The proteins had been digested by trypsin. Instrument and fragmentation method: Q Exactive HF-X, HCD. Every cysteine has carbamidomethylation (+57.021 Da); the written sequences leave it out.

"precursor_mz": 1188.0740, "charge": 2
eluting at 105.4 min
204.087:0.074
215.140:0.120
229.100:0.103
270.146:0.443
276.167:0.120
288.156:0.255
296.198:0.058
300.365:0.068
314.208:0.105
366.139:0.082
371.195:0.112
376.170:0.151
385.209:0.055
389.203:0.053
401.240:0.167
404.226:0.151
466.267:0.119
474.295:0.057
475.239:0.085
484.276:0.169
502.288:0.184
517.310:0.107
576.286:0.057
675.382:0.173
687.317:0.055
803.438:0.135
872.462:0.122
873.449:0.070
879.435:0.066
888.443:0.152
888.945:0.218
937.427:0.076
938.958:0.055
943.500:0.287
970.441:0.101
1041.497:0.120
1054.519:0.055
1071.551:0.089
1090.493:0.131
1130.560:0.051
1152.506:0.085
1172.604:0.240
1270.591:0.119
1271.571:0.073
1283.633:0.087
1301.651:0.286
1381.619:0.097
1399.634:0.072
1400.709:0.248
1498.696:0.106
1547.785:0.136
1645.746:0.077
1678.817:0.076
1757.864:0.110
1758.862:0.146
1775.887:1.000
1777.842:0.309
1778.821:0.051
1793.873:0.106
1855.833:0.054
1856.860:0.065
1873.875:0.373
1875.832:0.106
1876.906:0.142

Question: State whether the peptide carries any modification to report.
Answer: Yes, it has phosphorylation on S14.

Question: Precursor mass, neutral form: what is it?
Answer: The m/z less the proton mass (1.00728), all multiplied by 2, is 2374.133 Da.

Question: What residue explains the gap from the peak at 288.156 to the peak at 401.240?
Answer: Here the gap is 113.084, a match for leucine or isoleucine (L/I) with its residue mass of 113.084.

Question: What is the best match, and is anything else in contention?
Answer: STVLTPMFVETQAS[Phospho]QGTLQTR, probability 99%

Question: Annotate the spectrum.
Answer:
- y2, 276.167
- y3, 404.226
- y4, 517.310
- y6, 675.382
- y7, 803.438
- y8, 970.441
- y11, 1270.591
- y12, 1399.634
- y13, 1498.696
- y14, 1645.746
- y16, 1873.875
- y16(2+), 937.427
- b3, 288.156
- b4, 401.240
- b5, 502.288
- y8-98, 872.462
- y9-98, 943.500
- y10-98, 1071.551
- y10-17, 1152.506
- y11-98, 1172.604
- y12-98, 1301.651
- y12-18, 1381.619
- y13-98, 1400.709
- y14-98, 1547.785
- y15-98, 1678.817
- y16-98, 1775.887
- y16-18, 1855.833
- y16-98(2+), 888.443
- y17-98, 1876.906
- y17-98(2+), 938.958
- b3-18, 270.146
- b5-18, 484.276
- a5, 474.295
- int. LT, 215.140
- int. PM, 229.100
- int. TVL-18, 296.198
- int. TVL, 314.208
- int. PMF, 376.170
- int. PMFV, 475.239
- y16-98(2+)+i, 888.945

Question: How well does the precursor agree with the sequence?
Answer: Theoretical m/z 1188.0693; mass error +4.0 ppm.